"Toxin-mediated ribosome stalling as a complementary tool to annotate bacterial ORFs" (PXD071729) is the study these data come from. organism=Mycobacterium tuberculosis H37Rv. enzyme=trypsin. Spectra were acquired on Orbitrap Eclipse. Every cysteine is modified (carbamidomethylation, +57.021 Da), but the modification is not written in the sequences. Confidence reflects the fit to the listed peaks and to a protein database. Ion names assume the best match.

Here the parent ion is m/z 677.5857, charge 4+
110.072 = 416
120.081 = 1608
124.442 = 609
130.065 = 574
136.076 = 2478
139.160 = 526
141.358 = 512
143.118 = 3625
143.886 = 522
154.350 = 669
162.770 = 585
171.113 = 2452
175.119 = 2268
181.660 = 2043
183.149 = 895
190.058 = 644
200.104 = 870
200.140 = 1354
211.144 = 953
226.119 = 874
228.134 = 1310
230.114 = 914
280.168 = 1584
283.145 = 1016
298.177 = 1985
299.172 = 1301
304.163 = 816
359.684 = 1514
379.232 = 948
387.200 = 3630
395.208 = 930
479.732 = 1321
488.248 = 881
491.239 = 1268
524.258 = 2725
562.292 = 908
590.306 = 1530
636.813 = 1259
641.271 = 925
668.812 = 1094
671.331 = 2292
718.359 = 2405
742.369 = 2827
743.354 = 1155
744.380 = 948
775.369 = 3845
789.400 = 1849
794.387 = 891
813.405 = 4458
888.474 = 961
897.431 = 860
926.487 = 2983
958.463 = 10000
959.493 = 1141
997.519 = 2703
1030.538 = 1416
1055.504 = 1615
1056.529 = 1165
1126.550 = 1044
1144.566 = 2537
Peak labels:
m/z 175.119: y1 +R
m/z 387.200: y3 +PD
m/z 524.258: y4 +H
m/z 671.331: y5 +F
m/z 742.369: y6 +A
m/z 813.405: y7 +A
m/z 926.487: y8 +L
m/z 997.519: y9 +A
m/z 1144.566: y10 +M[+15.9949]
m/z 636.813: y12^2 +GA
m/z 775.369: y15^2 +GGY
m/z 171.113: b2 +GL
m/z 590.306: b7
m/z 888.474: b11
m/z 959.493: b12 +A
m/z 1030.538: b13 +A
m/z 718.359: b17^2
m/z 1126.550: y10-H2O
m/z 143.118: a2
m/z 200.104: internal AQ
m/z 226.119: internal APG
m/z 228.134: internal AVG
m/z 299.172: internal AAVG
m/z 491.239: internal PGGHAA
m/z 110.072: Imm-H
m/z 120.081: Imm-F
m/z 136.076: Imm-Y
Suggested sequence: GLAPGGHAAVGAAQGGYGAM[+15.9949]ALAAFHPDR (near certain, 98%)
Calculated mass: 2706.3085 Da
Mass error: +1.9 ppm
Organism: Mycobacterium tuberculosis
Stretches of unproven order: G1-L2, A3-H7, A8-G11, G15-Y17, G18-A19, P27-D28